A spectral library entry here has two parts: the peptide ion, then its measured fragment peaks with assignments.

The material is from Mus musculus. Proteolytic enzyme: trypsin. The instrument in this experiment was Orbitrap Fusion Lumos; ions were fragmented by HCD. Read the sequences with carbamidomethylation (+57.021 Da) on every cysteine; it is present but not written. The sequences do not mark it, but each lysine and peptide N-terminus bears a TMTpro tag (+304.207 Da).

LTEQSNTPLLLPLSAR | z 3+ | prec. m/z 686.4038
102.06 = 6 (imm(E))
110.07 = 7
120.08 = 6
159.09 = 7
167.06 = 6
175.12 = 14 (y(1))
178.26 = 17
183.15 = 19 (internal PL-CO)
211.14 = 24 (internal PL)
216.10 = 9 (internal QS)
221.08 = 6
225.04 = 8
230.17 = 8
239.10 = 10
272.17 = 7 (y(5)++)
299.06 = 6
305.21 = 10 (tag ion)
315.69 = 7
323.23 = 12
324.23 = 20 (internal PLL)
355.07 = 15
357.07 = 13
359.03 = 31
361.03 = 34
388.29 = 7
418.30 = 30 (b(1))
429.09 = 8
431.09 = 18
451.32 = 13
472.29 = 14
489.34 = 6
501.34 = 8 (b(2)-H2O)
519.35 = 21 (b(2))
526.30 = 9 (y(5)-NH3)
530.78 = 8
539.79 = 10
543.33 = 73 (y(5))
548.37 = 8
590.35 = 27
606.31 = 8
620.39 = 6 (a(3))
622.40 = 10
648.39 = 39 (b(3))
649.35 = 23
656.41 = 36 (y(6))
689.42 = 23
719.39 = 8
769.49 = 36 (y(7))
776.45 = 31 (b(4))
780.39 = 19
788.49 = 14
789.42 = 6
845.47 = 11 (b(5)-H2O)
863.48 = 16 (b(5))
882.58 = 16 (y(8))
893.48 = 13
936.49 = 7
959.46 = 6
977.52 = 21 (b(6))
979.63 = 100 (y(9))
1050.54 = 10
1060.56 = 6 (b(7)-H2O)
1078.57 = 11 (b(7))
1080.67 = 6 (y(10))
Chance of being right: 99%

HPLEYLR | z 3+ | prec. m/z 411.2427
110.07 = 55 (imm(H))
116.07 = 4
136.08 = 10 (imm(Y))
151.10 = 4
153.10 = 4
156.11 = 6
158.09 = 13 (y(1)-NH3)
166.06 = 10
167.12 = 5
168.13 = 10
175.12 = 49 (y(1))
178.26 = 34
183.15 = 58 (internal PL-CO)
198.99 = 7
207.64 = 78
209.14 = 5
211.14 = 19 (internal PL)
220.11 = 6
221.64 = 17 (b(1)++)
225.10 = 7
230.17 = 14
237.13 = 32
239.16 = 6
243.13 = 9 (internal LE)
248.19 = 9
249.16 = 10 (internal YL-CO)
260.16 = 5
262.64 = 6
265.12 = 9 (internal EY-CO)
271.18 = 22 (y(2)-NH3)
277.15 = 5 (internal YL)
288.20 = 10 (y(2))
293.11 = 11 (internal EY)
304.23 = 4
305.21 = 52 (tag ion)
306.16 = 12
312.71 = 9
324.17 = 14
327.08 = 10
340.19 = 12 (internal PLE)
369.12 = 5
372.17 = 5
382.15 = 9
388.29 = 6
406.20 = 10 (internal LEY)
414.28 = 79 (a(1))
425.23 = 7
434.24 = 10 (y(3)-NH3)
442.27 = 100 (b(1))
443.24 = 5
450.32 = 6
451.27 = 39 (y(3))
451.32 = 75
453.22 = 22
471.24 = 13
503.25 = 5 (internal PLEY)
562.30 = 11 (y(4)-H2O)
563.28 = 6 (y(4)-NH3)
564.40 = 17
580.31 = 85 (y(4))
651.32 = 7
675.44 = 5
693.39 = 82 (y(5))
790.45 = 47 (y(6))
Chance of being right: 99%

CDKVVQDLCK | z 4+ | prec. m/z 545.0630
101.07 = 2 (imm(Q))
116.02 = 2
178.26 = 1
181.06 = 1
194.65 = 8
201.12 = 3
226.08 = 3
227.07 = 4
228.13 = 5 (internal VQ)
230.17 = 6
232.18 = 2
244.09 = 12 (internal QD)
245.14 = 1
290.64 = 2
294.15 = 2
297.17 = 2
297.67 = 3 (y(2)-NH3++)
305.22 = 13 (tag ion)
306.18 = 11 (y(2)++)
326.14 = 2
338.20 = 2
343.16 = 9 (internal VQD)
357.18 = 2 (internal QDL)
362.72 = 1 (y(3)++)
388.29 = 12
405.31 = 2
450.32 = 1
451.32 = 41 (y(1))
465.25 = 5 (b(1))
475.26 = 3 (y(5)-H2O++)
492.79 = 4
506.29 = 5
506.79 = 79 (b(3)++)
542.33 = 22
555.83 = 7
556.33 = 100 (b(4)++)
580.27 = 10 (b(2))
591.86 = 6
594.33 = 2 (y(2)-NH3)
597.30 = 6
605.36 = 2
605.86 = 40 (b(5)++)
610.35 = 2
611.35 = 65 (y(2))
669.89 = 7 (b(6)++)
718.89 = 3 (b(7)-NH3++)
724.44 = 8 (y(3))
726.90 = 2
727.40 = 53 (b(7)++)
783.95 = 3 (b(8)++)
839.46 = 10 (y(4))
852.44 = 2
854.45 = 1
874.53 = 1
925.52 = 1
950.50 = 2 (y(5)-NH3)
951.51 = 3
953.52 = 3
967.52 = 3 (y(5))
1050.58 = 2
1052.59 = 2
1293.67 = 3
1295.67 = 4
1299.68 = 2
Chance of being right: 99%

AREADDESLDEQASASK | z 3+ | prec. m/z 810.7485
102.02 = 7
116.50 = 7
121.97 = 7
123.22 = 7
137.30 = 8
143.42 = 8
145.05 = 8
149.07 = 9
149.08 = 8
149.09 = 9
149.10 = 12
149.10 = 19
149.11 = 14
149.12 = 14
149.13 = 39
149.14 = 52
149.15 = 100
149.16 = 40
149.17 = 31
149.18 = 19
149.19 = 9
149.20 = 10
155.30 = 9
169.22 = 11
177.53 = 8
178.05 = 11
178.26 = 76
178.27 = 23
193.52 = 9
198.63 = 11
215.68 = 9
227.19 = 9
227.65 = 10
230.17 = 21
296.73 = 11
353.44 = 11
424.23 = 12 (b(5)++)
447.59 = 11
451.32 = 30 (y(1))
481.75 = 32 (b(6)++)
484.72 = 12
538.35 = 29 (y(2))
572.10 = 13
575.67 = 12
609.39 = 22 (y(3))
696.42 = 49 (y(4))
703.84 = 69 (b(10)++)
767.46 = 19 (y(5))
768.36 = 38 (b(11)++)
776.88 = 28
778.96 = 21
832.40 = 54 (b(12)++)
867.91 = 16 (b(13)++)
916.77 = 11
962.49 = 13 (b(6))
1052.03 = 13
1083.05 = 11
1095.85 = 11
1137.56 = 14
1178.58 = 16 (b(8))
1401.79 = 13
1406.67 = 28 (b(10))
Chance of being right: 99%